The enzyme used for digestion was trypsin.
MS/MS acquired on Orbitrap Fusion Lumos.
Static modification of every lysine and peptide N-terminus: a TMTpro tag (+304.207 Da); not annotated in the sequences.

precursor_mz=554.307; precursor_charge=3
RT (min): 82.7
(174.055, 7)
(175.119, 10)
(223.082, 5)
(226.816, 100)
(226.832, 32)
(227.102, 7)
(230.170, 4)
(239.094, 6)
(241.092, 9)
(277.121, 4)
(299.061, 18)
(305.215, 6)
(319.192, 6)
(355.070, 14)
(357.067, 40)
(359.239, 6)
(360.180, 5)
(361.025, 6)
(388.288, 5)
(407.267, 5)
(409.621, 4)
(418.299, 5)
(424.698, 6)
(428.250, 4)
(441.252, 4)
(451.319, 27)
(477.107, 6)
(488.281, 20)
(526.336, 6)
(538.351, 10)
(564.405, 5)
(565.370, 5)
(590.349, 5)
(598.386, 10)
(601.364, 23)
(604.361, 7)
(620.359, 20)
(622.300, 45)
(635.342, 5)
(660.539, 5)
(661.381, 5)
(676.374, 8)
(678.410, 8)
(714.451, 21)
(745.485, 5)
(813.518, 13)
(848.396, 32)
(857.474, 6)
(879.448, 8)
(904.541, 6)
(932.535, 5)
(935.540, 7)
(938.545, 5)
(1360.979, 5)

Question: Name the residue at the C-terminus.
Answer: Arginine, i.e. R.

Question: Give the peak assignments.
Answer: 622.300 is b3, 848.396 is b5, 601.364 is y5, 714.451 is y6, 488.281 is y4, 813.518 is y7, 175.119 is y1, 359.239 is y3, 305.215 is tag ion, 407.267 is y7++

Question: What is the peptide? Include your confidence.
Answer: DSDPEVLLEAIR, probability 99%

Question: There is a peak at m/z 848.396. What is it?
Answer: Peak at m/z 848.396, assigned b5: the first 5 residues (DSDPE), charge 1+.

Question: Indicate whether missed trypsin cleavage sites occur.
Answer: No missed sites.